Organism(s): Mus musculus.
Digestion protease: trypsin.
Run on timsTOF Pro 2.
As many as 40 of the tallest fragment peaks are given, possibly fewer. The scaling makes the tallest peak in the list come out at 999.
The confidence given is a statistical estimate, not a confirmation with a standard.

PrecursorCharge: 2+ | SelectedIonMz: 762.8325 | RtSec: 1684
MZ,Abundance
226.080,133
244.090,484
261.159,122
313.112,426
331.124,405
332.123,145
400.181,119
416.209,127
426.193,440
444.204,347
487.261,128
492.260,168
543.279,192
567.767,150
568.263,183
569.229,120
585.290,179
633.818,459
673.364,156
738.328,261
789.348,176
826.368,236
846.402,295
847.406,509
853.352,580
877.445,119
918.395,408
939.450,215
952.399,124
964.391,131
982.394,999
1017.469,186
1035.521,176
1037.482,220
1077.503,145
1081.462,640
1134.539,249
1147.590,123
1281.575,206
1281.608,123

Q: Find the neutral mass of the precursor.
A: Neutral mass: 1523.650 Da; formula: (m/z − 1.00728) × 2.

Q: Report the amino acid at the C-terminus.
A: Arginine, i.e. R.

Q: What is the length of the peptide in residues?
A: A total of 13 residues.

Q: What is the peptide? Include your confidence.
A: DQSLVEDMDAM(+15.99)VR - 0.95

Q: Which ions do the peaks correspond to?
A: 226.080 b2-H2O; 244.090 b2; 313.112 b3-H2O; 331.124 b3; 426.193 b4-H2O; 444.204 b4; 492.260 y4; 543.279 b5; 738.328 y6; 789.348 y7-CH4SO; 853.352 y7; 918.395 b8; 964.391 y8-H2O; 982.394 y8; 1017.469 y9-CH4SO; 1081.462 y9; 1281.575 y11

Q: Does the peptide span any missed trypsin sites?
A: Missed cleavages: none.